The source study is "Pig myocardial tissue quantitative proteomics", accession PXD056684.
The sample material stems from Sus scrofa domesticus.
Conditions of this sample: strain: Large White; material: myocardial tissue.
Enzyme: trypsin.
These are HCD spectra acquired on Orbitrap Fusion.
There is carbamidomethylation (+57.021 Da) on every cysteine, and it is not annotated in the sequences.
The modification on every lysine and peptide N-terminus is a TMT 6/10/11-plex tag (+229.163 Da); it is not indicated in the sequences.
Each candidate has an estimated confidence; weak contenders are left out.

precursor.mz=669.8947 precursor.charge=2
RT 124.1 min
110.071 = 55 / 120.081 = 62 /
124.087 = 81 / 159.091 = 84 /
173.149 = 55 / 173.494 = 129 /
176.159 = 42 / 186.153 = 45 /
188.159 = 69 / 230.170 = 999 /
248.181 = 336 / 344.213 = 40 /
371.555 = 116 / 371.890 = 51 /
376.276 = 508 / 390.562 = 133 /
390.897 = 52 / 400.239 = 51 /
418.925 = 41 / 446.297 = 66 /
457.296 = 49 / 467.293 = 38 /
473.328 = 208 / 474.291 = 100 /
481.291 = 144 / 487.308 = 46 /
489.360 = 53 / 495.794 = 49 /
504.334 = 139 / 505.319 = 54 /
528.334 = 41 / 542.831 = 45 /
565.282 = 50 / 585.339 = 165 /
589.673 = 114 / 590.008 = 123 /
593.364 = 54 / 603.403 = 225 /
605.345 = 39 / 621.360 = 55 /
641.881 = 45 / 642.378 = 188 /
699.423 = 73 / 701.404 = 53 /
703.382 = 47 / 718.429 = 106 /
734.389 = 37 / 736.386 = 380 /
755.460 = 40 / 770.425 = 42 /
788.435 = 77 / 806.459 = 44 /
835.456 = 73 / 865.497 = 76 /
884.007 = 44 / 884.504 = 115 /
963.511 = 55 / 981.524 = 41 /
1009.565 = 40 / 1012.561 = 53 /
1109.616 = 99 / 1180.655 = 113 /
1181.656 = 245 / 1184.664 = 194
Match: PFFDVQK
Estimated probability: 0.99
Modifications: only the fixed ones
Chemical formula: C59[13C]8H101N11[15N]2O15
Precursor mass error: -0.1 ppm
From protein: NADH dehydrogenase [ubiquinone] iron-sulfur protein 5 (NDUFS5, A0A4X1VX77)
Taxon: Sus scrofa
Neutral mass: 1337.775 Da
Order not fixed by the main ion series: none
Fragment annotation:
ion	m/z
imm(F)	120.081
cleaved tag	230.170
y1	376.276
a2	446.297
b2	474.291
y2-17	487.308
y2	504.334
a3	593.364
y3	603.403
b3	621.360
y4-17	701.404
y4	718.429
b4	736.386
b5	835.456
y5	865.497
b6	963.511
y6	1012.561